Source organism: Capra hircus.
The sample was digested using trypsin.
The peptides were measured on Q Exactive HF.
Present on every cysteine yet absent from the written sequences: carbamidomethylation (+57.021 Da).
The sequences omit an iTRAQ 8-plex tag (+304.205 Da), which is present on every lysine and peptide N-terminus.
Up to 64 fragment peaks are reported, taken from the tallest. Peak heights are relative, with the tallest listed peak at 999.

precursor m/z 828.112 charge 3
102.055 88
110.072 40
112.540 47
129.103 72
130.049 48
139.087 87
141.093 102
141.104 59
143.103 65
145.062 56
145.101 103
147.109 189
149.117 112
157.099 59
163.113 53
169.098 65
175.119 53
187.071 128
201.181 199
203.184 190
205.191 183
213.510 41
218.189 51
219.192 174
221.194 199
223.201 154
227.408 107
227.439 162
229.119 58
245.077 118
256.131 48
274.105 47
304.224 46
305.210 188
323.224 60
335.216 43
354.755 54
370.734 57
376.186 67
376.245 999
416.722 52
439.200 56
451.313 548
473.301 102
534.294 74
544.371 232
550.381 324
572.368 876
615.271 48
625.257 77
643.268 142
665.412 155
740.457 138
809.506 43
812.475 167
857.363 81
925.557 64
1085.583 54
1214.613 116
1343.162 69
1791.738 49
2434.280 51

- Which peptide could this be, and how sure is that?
  * APVPASGGSGEVDELFDVK [confident, 99%]

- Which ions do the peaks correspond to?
  102.055  imm E
187.071  int GE
305.210  tag ion
376.186  int LFD
376.245  b1
451.313  y1
473.301  b2
544.371  a3
550.381  y2
572.368  b3
665.412  y3
740.457  b5
812.475  y4
925.557  y5
1085.583  b10
1214.613  b11

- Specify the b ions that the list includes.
  b1, b2, b3, b5, b10 and b11.

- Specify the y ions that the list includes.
  y1, y2, y3, y4 and y5.